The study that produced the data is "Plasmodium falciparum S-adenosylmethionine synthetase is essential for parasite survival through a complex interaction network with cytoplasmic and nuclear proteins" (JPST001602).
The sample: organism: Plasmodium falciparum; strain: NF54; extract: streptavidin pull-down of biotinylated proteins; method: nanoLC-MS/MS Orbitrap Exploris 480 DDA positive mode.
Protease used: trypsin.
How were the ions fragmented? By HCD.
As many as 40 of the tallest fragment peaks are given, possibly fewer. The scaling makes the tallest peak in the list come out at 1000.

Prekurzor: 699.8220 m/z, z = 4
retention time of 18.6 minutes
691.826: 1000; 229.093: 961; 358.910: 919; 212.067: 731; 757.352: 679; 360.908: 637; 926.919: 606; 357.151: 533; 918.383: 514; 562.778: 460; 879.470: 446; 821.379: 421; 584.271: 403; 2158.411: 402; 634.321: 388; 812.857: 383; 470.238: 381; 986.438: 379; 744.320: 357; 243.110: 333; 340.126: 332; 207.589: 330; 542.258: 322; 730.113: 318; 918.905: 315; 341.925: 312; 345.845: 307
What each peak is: 879.47 [y7]; 634.32 [y10^2+]; 691.83 [y11^2+]; 757.35 [y12^2+]; 821.38 [y13^2+]; 229.09 [b2]; 357.15 [b3]; 470.24 [b4]; 584.27 [b5]; 812.86 [y13-17^2+]; 926.92 [y15-17^2+]; 212.07 [b2-17]; 340.13 [b3-17]; 243.11 [int(NQ)]
Interpretation: NNQINNQTNNQMDEQMEHVNRPK (prob. 90%)
Mods: none
Calculated mass: 2795.2464 Da
Precursor error: +4.5 ppm
Share of listed intensity explained: 58%
Bonds covered: 9 of 22
Neutral mass: 2795.259 Da